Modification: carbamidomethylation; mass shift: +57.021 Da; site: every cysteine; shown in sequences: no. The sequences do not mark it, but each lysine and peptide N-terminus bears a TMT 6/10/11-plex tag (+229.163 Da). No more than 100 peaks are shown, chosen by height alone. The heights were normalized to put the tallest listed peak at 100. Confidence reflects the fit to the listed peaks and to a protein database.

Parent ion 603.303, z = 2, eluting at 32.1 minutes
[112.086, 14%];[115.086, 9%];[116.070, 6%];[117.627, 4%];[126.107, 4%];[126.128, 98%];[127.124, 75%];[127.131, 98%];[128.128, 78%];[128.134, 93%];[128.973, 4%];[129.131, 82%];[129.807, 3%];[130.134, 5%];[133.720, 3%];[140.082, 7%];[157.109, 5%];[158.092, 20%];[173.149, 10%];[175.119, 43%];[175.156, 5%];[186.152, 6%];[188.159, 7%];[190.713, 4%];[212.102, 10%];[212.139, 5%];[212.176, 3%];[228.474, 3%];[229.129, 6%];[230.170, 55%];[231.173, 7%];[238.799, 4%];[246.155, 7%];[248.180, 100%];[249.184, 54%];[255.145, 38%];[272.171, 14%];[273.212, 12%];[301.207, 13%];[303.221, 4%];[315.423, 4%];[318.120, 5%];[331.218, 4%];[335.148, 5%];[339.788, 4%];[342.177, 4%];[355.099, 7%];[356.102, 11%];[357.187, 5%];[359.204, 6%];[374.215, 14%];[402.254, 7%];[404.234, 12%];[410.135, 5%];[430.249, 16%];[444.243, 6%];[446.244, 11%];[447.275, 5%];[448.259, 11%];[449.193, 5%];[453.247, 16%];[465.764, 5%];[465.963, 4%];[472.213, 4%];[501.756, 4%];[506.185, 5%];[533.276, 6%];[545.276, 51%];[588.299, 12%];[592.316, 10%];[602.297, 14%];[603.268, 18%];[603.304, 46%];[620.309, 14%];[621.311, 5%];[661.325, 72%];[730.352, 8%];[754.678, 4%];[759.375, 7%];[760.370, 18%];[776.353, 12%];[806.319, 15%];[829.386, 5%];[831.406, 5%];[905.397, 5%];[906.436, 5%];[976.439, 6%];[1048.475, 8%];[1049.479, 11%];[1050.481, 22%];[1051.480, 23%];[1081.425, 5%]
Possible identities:
1. AEN[Deamidated]GTGSSPR 99%
PTMs: deamidation on N3
Calculated monoisotopic mass: 1204.5887 Da
Cleavages seen: 7 of 9
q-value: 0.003
Residues the ladder does not order: G4-G6
Peak identities:
- 112.086: imm. R-NH3
- 126.128: reporter ion
- 127.124: reporter ion
- 127.131: reporter ion
- 128.128: reporter ion
- 128.134: reporter ion
- 129.131: reporter ion
- 130.134: reporter ion
- 157.109: y(1)-H2O
- 158.092: y(1)-NH3
- 175.119: y(1)
- 230.170: intact tag
- 231.173: intact tag isotope
- 255.145: y(2)-NH3
- 272.171: y(2)
- 273.212: a(1)
- 301.207: b(1)
- 342.177: y(3)-NH3
- 359.204: y(3)
- 402.254: a(2)
- 430.249: b(2)
- 545.276: b(3)
- 603.304: precursor++
- 661.325: y(7)
- 760.370: b(6)
- 776.353: y(8)
- 829.386: b(7)-H2O
- 905.397: y(9)

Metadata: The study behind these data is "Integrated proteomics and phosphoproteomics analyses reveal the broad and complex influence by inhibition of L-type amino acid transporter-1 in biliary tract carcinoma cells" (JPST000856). The sample under study is from Homo sapiens. Four biliary tract cancer cell lines were treated with the LAT1-specific inhibitor JPH203 to examine changes in protein expression and phosphorylation signalling. Treated and control samples of each cell line were labelled with tandem mass tags and analysed as whole proteome and as IMAC-enriched phosphoproteome, each labelled set split into several fractions. The sample: strain: HuCCT1; material: biliary tract cancer cells; extract: whole proteome. Enzyme: trypsin. Acquisition was done on Q Exactive.